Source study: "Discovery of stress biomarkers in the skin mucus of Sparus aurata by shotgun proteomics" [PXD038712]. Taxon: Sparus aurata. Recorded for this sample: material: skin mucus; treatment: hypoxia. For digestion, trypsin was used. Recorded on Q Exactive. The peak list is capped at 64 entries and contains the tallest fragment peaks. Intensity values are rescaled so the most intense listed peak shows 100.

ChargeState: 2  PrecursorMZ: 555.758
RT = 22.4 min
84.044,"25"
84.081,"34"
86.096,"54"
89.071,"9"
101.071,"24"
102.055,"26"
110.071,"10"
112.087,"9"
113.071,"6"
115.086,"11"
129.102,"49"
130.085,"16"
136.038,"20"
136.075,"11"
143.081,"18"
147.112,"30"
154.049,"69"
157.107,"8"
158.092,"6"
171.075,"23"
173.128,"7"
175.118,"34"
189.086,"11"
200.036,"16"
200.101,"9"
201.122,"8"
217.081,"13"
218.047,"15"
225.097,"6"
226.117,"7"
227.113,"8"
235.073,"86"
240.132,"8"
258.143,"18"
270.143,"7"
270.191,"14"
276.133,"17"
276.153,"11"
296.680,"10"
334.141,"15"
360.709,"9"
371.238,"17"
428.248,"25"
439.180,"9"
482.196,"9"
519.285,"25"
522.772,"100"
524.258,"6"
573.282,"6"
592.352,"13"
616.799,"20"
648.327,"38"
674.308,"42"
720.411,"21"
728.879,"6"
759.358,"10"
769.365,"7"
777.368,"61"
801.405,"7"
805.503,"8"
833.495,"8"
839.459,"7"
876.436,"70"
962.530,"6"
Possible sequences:
#1 SM(ox)VEEGSSLR | near certain, 99%
Modifications: oxidation on M2
Elemental formula: C43H75N13O19S
Calculated monoisotopic mass: 1109.5023 Da
Intensity explained: 38%
Backbone bonds with an ion: 5 of 9
Source protein: Plectin b (LOC115567390, A0A671WSJ2)
Protein positions: 4495-4504
Taxon: Sparus aurata
Neutral mass: 1109.501 Da
Order not shown by the fragments: S1-M2, G6-L9
Labelled peaks:
- b2, 235.073
- y8, 876.436
- y7, 777.368
- immonium L/I, 86.096
- y6, 648.327
- y1, 175.118
- immonium E, 102.055
- y5, 519.285
- immonium E-H2O, 84.044
- b2-CH4SO, 171.075
- b3, 334.141
- y7-H2O, 759.358
- immonium R-NH3, 112.087
- y1-H2O, 157.107
- b3-CH4SO, 270.143
- y1-NH3, 158.092
Probable second peptide in the scan: RLPPQQIEK, charge 2, m/z 554.83; its peaks: y1 147.112, b2 270.191, y2 276.153, b5 592.352, b6 720.411, b7 833.495, y7 839.459, b8 962.530